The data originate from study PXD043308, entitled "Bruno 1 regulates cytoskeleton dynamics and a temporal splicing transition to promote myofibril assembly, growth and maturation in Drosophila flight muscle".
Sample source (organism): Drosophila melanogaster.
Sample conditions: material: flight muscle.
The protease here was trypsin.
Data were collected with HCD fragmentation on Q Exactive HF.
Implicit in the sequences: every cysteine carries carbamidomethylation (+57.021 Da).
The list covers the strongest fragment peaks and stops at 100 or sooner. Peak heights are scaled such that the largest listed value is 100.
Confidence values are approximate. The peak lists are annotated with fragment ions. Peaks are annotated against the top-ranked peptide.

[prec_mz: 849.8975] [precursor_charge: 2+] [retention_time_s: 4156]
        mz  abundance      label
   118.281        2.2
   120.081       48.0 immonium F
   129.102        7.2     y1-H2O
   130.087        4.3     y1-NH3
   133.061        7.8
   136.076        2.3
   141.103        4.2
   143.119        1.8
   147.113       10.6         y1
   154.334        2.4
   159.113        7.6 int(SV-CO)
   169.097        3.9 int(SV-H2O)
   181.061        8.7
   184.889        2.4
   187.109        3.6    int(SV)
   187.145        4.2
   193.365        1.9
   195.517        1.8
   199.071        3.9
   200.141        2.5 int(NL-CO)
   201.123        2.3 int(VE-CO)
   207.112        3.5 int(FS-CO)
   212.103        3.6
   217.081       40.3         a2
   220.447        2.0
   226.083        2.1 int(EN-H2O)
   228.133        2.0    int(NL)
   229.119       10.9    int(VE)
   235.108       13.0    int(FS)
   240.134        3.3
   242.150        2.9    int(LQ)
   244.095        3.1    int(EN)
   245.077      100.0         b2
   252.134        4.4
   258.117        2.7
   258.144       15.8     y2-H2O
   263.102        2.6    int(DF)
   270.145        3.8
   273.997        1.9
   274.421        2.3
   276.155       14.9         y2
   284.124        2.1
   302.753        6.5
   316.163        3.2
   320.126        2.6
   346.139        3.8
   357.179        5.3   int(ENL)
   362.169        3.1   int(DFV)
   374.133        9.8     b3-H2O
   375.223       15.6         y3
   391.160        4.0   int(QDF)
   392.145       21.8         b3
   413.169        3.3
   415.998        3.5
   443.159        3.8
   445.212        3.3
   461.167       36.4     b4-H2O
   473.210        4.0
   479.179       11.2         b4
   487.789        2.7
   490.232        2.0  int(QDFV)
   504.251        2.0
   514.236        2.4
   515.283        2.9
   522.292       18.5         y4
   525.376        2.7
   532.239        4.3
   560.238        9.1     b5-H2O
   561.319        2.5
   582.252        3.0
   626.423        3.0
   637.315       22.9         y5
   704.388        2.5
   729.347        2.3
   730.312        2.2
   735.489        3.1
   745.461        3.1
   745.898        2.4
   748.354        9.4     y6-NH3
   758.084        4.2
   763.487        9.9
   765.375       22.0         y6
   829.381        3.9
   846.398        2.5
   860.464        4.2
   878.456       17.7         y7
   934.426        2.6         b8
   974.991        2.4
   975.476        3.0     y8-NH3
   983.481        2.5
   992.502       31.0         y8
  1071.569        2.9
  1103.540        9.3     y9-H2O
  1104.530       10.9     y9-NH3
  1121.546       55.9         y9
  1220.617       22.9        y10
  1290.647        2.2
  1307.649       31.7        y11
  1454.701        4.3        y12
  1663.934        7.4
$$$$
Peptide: DEFSVENLQDFVEK
Probability correct: 99%
Modified residues: none; Monoisotopic mass: 1697.7784 Da; Precursor mass error: +1.2 ppm; Explained intensity: 79%; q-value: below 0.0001; Precursor neutral mass: 1697.780 Da